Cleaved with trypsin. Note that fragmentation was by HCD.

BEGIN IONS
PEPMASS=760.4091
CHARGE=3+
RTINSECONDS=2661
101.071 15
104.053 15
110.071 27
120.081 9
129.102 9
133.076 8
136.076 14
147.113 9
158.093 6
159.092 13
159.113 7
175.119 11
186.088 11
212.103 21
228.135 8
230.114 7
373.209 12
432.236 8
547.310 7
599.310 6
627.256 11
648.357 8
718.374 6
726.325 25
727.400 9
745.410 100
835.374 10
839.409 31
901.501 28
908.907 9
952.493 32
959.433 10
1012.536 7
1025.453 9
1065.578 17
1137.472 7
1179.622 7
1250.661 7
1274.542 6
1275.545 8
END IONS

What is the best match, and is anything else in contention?
1. MQTEHVILLNAQGVPTGTLEK | very strong, 99%

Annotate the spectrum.
immonium Q 101.071; immonium M 104.053; immonium H 110.071; y1-H2O 129.102; y1 147.113; NA-CO internal 158.093; NA internal 186.088; QT-H2O internal 212.103; LN internal 228.135; QT internal 230.114; y7^2 373.209; y5 547.310; y12-NH3^2 599.310; b5 627.256; y6 648.357; b13^2 718.374; b6 726.325; y7-H2O 727.400; y7 745.410; b7 839.409; y9 901.501; b8 952.493; y10-NH3 1012.536; b9 1065.578; b10 1179.622; b11 1250.661

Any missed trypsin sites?
It has none.

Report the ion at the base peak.
m/z: 745.410 | Ion: y7 | Description: the last 7 residues (PTGTLEK), charge 1+